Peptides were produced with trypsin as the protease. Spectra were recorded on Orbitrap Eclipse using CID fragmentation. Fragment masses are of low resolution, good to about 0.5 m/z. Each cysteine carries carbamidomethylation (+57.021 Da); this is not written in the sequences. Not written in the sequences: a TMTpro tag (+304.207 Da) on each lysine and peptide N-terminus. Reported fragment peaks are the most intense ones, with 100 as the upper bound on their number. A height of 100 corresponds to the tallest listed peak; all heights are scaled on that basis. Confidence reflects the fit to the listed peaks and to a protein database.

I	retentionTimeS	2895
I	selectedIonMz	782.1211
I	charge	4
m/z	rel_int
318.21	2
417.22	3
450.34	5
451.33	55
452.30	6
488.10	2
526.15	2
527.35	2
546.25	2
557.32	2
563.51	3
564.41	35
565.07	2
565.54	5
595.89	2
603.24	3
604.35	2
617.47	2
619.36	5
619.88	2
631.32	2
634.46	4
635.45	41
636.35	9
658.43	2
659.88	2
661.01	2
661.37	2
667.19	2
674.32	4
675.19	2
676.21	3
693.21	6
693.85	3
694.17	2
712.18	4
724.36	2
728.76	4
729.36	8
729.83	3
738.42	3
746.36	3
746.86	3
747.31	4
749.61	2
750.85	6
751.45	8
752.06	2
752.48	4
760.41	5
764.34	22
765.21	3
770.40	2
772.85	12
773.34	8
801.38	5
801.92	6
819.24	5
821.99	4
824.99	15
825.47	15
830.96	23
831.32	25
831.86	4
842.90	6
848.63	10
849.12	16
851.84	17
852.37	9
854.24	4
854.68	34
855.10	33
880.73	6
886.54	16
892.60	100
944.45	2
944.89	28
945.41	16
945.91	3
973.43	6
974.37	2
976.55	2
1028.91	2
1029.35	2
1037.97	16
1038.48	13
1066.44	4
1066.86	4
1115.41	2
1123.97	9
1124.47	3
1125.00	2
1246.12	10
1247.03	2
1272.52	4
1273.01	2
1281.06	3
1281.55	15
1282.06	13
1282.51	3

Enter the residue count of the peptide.
The peptide has 25 residues.

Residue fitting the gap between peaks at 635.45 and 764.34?
The observed gap, 128.89, agrees with the residue mass of glutamate (E), 129.04.

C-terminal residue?
That is lysine (K).

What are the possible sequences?
SPDGSVEHTGDNTTGEGEGDDEAIK
Conf.: firm

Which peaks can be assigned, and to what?
451.33 = y1 | 564.41 = y2 | 635.45 = y3 | 764.34 = y4 | 750.85 = b12++ | 801.38 = b13++ | 851.84 = b14++ | 944.89 = b16++ | 973.43 = b17++ | 1037.97 = b18++ | 1123.97 = b20++ | 1246.12 = b22++ | 1281.55 = b23++ | 452.30 = y1 iso1 | 765.21 = y4 iso1

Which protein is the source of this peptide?
Tellurium resistance protein TerD (KY5_2444c, A0A291Q782), residues 68 to 92.

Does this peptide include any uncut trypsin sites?
Zero missed sites.

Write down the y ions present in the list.
y1, y2, y3 and y4.

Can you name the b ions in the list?
b12, b13, b14, b16, b17, b18, b20, b22 and b23.